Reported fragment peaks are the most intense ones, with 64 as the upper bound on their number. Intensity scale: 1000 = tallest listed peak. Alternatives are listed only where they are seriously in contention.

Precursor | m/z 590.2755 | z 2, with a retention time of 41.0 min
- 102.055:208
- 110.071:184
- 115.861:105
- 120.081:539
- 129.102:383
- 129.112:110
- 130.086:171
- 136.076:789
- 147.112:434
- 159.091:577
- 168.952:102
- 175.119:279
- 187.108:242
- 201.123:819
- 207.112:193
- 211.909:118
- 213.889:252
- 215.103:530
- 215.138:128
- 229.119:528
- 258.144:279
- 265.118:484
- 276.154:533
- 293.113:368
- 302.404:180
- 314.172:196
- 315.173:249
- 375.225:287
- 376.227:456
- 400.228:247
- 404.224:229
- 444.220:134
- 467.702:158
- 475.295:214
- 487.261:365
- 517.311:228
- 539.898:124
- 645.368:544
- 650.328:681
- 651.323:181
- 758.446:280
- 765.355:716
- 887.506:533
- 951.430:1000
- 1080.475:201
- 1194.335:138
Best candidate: VEWDYSPQR
Posterior probability: 0.99
Alternative assignments: none
Formula: C53H74N14O17 | Calculated mass: 1178.5356 Da | Mass error: +0.7 ppm | Share of listed intensity explained: 43% | Backbone bonds with an ion: 7 of 8 | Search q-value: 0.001 | Protein match: Ceruloplasmin (CP, P00450) | Residues: 741-749 | Protein's organism: Homo sapiens | Observed mass: 1178.536 Da | Stretches of unproven order: P7-Q8
Matched peaks:
102.06	imm. E
129.11	imm. R
136.08	imm. Y
159.09	imm. W
175.12	y(1)
201.12	a(2)
229.12	b(2)
400.23	y(3)
467.70	y(7)-NH3^2+
487.26	y(4)
650.33	y(5)
765.36	y(6)
951.43	y(7)
1080.48	y(8)

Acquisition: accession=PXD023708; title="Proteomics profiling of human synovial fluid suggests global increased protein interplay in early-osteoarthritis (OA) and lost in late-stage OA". The sample analysed here came from Homo sapiens. Recorded for this sample: material: synovial fluid; clinical group: knee osteoarthritis. Proteins were proteolysed with trypsin. Instrument: Q Exactive HF-X (fragmentation by HCD).